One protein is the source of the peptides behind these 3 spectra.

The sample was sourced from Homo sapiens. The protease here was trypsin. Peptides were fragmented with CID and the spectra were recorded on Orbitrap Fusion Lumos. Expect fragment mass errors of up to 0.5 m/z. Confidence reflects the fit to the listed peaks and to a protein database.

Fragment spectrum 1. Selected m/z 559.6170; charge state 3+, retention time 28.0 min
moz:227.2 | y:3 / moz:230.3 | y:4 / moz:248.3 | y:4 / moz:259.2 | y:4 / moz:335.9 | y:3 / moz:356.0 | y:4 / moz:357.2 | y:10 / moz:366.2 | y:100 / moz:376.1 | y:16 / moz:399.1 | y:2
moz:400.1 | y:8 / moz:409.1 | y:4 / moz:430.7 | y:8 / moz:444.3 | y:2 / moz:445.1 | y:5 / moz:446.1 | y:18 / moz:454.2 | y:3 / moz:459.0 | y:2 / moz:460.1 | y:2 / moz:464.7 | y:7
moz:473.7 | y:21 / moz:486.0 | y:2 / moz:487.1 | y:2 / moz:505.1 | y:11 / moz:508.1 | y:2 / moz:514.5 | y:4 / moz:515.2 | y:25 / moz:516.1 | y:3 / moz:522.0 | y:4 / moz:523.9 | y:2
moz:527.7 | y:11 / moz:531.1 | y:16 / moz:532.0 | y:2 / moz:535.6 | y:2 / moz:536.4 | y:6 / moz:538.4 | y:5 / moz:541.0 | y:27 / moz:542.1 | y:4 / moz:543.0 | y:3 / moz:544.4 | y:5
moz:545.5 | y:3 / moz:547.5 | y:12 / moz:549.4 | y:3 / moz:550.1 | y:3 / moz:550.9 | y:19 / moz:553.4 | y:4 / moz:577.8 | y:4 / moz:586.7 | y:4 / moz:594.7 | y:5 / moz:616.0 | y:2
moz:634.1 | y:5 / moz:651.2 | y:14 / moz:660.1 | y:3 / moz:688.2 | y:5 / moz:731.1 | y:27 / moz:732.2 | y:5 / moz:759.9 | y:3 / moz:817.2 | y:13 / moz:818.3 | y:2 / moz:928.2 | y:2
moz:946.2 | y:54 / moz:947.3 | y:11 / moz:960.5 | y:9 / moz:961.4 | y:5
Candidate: (tmt)-AENGSEEPEEK(tmt) - 0.99
Matched peaks: y_4^2 (366.2), y_1 (376.1), y_5^2 (430.7), b_7^2 (473.7), y_2 (505.1), y_3 (634.1), b_10^2 (651.2), b_5 (688.2), y_4 (731.1), y_4 13C (732.2), b_6 (817.2), b_6 13C (818.3), b_7 (946.2), b_7 13C (947.3)

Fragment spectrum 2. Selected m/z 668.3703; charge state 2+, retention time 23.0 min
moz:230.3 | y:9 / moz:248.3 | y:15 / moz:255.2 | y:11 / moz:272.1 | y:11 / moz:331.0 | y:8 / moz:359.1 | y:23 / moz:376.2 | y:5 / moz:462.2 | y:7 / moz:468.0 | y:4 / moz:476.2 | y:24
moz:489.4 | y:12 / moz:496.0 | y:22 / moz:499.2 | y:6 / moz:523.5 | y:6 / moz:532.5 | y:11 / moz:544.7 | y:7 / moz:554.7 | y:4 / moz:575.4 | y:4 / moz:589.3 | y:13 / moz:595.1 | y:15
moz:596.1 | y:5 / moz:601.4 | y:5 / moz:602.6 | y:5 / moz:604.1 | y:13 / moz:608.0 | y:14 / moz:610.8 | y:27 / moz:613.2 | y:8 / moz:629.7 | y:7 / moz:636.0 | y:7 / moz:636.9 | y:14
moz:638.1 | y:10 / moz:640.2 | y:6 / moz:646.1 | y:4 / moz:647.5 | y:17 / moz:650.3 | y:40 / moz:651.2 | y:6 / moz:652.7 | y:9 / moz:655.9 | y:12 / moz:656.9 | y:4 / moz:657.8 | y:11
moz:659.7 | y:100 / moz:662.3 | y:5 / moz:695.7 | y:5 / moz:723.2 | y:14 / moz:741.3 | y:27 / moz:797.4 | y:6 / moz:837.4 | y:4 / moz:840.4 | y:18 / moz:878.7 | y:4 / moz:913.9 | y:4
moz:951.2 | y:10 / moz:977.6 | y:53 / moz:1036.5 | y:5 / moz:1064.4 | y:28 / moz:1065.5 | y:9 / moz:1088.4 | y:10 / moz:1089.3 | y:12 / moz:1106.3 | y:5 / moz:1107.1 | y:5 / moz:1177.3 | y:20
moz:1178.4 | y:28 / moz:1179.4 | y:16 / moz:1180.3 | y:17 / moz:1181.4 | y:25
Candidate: (tmt)-EHVQNNLPR - 0.99
Matched peaks: y_2 (272.1), a_1 (331.0), b_1 (359.1), b_6^2 (476.2), y_8^2 (489.4), b_2 (496.0), y_4 (499.2), b_3 (595.1), y_5 (613.2), b_4 (723.2), y_6 (741.3), b_5 (837.4), y_7 (840.4), b_6 (951.2), y_8 (977.6), a_7 (1036.5), b_7 (1064.4), b_7 13C (1065.5)

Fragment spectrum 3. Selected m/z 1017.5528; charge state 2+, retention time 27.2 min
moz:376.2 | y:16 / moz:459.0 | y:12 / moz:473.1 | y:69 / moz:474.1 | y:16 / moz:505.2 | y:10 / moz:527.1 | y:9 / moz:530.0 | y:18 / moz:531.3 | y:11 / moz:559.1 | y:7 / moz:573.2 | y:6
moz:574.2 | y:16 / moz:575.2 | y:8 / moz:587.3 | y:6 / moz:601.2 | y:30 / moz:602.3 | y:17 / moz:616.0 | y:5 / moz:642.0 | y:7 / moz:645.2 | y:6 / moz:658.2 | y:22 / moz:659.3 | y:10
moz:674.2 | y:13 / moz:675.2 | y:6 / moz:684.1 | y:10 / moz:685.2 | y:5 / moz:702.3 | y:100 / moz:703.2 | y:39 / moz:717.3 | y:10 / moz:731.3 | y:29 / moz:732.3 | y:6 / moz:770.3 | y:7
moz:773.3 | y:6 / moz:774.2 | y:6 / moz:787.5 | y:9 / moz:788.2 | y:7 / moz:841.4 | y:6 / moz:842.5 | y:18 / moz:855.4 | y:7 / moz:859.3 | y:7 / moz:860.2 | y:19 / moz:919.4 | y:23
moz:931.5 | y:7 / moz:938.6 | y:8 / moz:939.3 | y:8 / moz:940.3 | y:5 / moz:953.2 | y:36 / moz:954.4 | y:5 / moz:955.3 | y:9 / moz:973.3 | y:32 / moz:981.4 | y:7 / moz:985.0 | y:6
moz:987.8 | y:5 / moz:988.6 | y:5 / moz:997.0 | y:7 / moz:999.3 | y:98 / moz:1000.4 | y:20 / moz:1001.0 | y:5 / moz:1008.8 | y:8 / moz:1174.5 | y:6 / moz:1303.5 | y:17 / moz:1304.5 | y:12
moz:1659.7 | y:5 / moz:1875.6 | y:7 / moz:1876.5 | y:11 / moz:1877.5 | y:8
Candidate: (tmt)-K(tmt)AENGSEEPEEK(tmt) - 0.99
Matched peaks: y_1 (376.2), y_2 (505.2), a_1 (559.1), b_1 (587.3), y_3-18 (616.0), b_2 (658.2), b_2 13C (659.3), y_4 (731.3), y_4 13C (732.3), b_3-17 (770.3), b_3 (787.5), y_5 (860.2), b_7 (1174.5), b_8 (1303.5), b_8 13C (1304.5)

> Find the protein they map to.
Pre-mRNA-processing factor 39 (PRPF39, Q86UA1).

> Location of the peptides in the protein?
EHVQNNLPR (249-257), KAENGSEEPEEK (607-618), AENGSEEPEEK (608-618).

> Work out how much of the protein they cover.
3% of the sequence (21 out of 669 residues).